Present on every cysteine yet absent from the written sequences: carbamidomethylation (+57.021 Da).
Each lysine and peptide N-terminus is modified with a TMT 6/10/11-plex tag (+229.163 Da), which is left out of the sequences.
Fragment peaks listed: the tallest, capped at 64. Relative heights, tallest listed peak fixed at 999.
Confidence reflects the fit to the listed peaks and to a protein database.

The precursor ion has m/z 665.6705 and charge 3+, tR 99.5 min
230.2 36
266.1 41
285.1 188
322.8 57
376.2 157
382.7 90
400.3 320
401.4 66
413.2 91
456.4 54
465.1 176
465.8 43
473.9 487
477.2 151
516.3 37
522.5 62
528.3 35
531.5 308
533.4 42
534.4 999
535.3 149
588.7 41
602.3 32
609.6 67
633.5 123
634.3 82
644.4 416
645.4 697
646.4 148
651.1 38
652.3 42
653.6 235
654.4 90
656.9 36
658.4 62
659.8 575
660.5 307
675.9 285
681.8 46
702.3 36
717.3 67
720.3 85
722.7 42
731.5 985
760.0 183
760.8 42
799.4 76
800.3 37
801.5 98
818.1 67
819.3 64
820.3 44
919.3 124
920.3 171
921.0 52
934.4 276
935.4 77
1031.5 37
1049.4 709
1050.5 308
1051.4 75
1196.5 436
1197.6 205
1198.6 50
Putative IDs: {"MGSQSVDDFHQGTK": "99%"}
PTMs: only the fixed ones | Calculated mass: 1993.9933 Da | Backbone bonds with an ion: 10 of 13 | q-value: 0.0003 | Organism: Rattus norvegicus
Ion assignments:
| m/z | ion |
|---|---|
| 376.2 | y(1) |
| 534.4 | y(3) |
| 799.4 | y(5) |
| 400.3 | y(5)^2 |
| 473.9 | y(6)^2 |
| 531.5 | y(7)^2 |
| 588.7 | y(8)^2 |
| 681.8 | y(10)^2 |
| 818.1 | y(13)^2 |
| 720.3 | b(5) |
| 819.3 | b(6) |
| 934.4 | b(7) |
| 1049.4 | b(8) |
| 1196.5 | b(9) |
| 731.5 | b(11)^2 |
| 760.0 | b(12)^2 |
| 644.4 | y(4)-H2O |
| 645.4 | y(4)-NH3 |
| 702.3 | b(5)-H2O |
| 1031.5 | b(8)-H2O |
| 477.2 | y(2) or a(3) |
| 801.5 | b(13)-H2O^2 or b(6)-H2O |
| 659.8 | prec-H2O^3 |
| 535.3 | y(3) 13C |
| 646.4 | y(4)-NH3 13C |
| 800.3 | y(5) 13C |
| 935.4 | b(7) 13C |
| 1050.5 | b(8) 13C |
| 1197.6 | b(9) 13C |

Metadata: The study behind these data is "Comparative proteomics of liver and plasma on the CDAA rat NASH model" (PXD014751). Sample from Rattus norvegicus. Recorded for this sample: strain: Han Wistar (RjHan:WI); time: 12 weeks on diet; diet: CDAA and CSAA animals mixed in one TMT plex. The peptides result from digestion with trypsin. Recorded with CID fragmentation (instrument: Orbitrap Fusion Lumos). MS2 resolution: low (0.5 m/z tolerance).